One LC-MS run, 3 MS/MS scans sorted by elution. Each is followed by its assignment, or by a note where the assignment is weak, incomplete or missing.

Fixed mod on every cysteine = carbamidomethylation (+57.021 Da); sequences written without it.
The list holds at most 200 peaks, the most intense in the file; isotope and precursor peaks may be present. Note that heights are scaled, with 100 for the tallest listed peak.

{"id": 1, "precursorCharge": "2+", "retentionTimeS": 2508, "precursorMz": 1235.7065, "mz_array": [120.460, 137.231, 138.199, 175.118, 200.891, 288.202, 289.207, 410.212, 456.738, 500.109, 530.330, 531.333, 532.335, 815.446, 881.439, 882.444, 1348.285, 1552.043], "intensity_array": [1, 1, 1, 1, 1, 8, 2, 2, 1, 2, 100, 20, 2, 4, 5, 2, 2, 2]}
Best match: VQKSLQETIQSLKLTNQELLR via the M+1 peak
P(correct): 60%
Other candidates: -
Observed mass: 2469.398 Da (M+1 peak)
Explained peaks:
175.12  y1
288.20  y2
530.33  y4
289.21  y2 isotope
531.33  y4 isotope
532.34  y4 2nd isotope

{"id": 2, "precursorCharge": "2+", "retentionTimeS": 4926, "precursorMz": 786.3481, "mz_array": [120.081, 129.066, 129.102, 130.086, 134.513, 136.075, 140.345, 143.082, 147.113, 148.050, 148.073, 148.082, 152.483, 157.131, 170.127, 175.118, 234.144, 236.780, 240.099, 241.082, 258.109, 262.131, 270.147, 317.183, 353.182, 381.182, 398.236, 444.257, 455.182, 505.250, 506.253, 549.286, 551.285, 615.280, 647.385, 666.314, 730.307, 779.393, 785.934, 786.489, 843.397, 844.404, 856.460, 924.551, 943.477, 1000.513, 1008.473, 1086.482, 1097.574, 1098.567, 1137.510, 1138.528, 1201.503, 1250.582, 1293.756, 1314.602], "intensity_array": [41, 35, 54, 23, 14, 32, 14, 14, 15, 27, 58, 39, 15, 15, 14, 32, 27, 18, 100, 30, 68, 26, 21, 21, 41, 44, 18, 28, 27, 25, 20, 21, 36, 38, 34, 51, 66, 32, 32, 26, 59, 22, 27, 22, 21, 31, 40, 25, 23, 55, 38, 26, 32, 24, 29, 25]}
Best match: EQLDN[Deamidated]QLDAYM[Oxidation]SK
P(correct): 85%
Other candidates: EQLDNQ[Deamidated]LDAYM[Oxidation]SK (confidence 10%)
Modified residues: deamidation on N5 and oxidation on M11; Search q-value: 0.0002; Taxon: Homo sapiens; Observed mass: 1570.682 Da
Explained peaks for the leading candidate:
147.11  y1
234.14  y2
381.18  y3
615.28  y5
730.31  y6
843.40  y7
1086.48  y9
1201.50  y10
1314.60  y11
258.11  b2
129.10  y1-H2O
130.09  y1-NH3
317.18  y3-CH4SO
551.29  y5-CH4SO
666.31  y6-CH4SO
779.39  y7-CH4SO
1137.51  y10-CH4SO
240.10  b2-H2O
241.08  b2-NH3
353.18  b3-H2O
136.08  Imm-Y
844.40  y7 isotope

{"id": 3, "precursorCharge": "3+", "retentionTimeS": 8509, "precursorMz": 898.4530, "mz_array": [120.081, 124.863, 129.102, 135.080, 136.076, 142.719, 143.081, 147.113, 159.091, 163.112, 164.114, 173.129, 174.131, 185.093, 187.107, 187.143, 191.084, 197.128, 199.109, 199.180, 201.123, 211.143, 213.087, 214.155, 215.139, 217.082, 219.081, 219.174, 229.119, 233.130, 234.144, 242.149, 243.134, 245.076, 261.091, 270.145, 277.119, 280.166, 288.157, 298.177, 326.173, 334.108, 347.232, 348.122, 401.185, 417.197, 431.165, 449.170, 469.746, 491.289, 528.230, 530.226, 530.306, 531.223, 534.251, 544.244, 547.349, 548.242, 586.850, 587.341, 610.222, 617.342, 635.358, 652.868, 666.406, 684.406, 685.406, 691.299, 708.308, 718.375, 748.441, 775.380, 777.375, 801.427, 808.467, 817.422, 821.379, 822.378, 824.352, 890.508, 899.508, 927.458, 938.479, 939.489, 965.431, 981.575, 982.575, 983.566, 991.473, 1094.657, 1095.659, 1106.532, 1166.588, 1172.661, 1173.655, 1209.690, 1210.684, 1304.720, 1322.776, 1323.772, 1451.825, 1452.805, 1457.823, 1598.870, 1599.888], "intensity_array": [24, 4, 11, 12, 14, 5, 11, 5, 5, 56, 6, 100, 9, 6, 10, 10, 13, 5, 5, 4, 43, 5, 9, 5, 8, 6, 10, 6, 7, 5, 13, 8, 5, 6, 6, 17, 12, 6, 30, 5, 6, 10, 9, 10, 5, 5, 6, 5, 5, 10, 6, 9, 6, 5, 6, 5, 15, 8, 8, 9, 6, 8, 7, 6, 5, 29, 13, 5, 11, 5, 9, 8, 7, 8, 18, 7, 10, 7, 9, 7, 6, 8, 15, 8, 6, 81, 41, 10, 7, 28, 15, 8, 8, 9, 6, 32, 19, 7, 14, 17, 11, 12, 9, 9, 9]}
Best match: SISMETLSDMFELDLPTVHSIISK
P(correct): 99%
Other candidates: -
Modified residues: none; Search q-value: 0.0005; Observed mass: 2692.337 Da
Explained peaks:
147.11  y1
234.14  y2
347.23  y3
547.35  y5
684.41  y6
981.58  y9
491.29  y9++
1094.66  y10
1209.69  y11
1322.78  y12
1451.83  y13
1598.87  y14
201.12  b2
288.16  b3
548.24  b5
129.10  y1-H2O
666.41  y6-H2O
270.15  b3-H2O
401.19  b4-H2O
530.23  b5-H2O
173.13  a2
187.14  int. TL-CO
191.08  int. SM-CO
197.13  int. TL-H2O
199.11  int. PT
211.14  int. LP
215.14  int. TL
219.08  int. SM
229.12  int. LD
243.13  int. EL
261.09  int. ME
277.12  int. FE
280.17  int. PTV-H2O
298.18  int. PTV
326.17  int. DLP
334.11  int. SDM
348.12  int. SME
417.20  int. TLSD
449.17  int. SMET
120.08  Imm-F
174.13  a2 isotope
685.41  y6 isotope
982.58  y9 isotope
1095.66  y10 isotope
1210.68  y11 isotope
1323.77  y12 isotope

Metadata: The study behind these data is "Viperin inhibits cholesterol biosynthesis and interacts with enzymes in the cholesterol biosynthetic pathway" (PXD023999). The sample was sourced from Homo sapiens. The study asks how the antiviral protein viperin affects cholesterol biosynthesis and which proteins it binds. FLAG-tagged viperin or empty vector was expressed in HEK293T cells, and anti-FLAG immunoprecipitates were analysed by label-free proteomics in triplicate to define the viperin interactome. The sample: strain: HEK293T; material: cells; genotype: 3x-FLAG-viperin overexpression; treatment: anti-FLAG pull-down; extract: anti-FLAG immunoprecipitation. Digest: trypsin. Instrument: Orbitrap Fusion (fragmentation by HCD).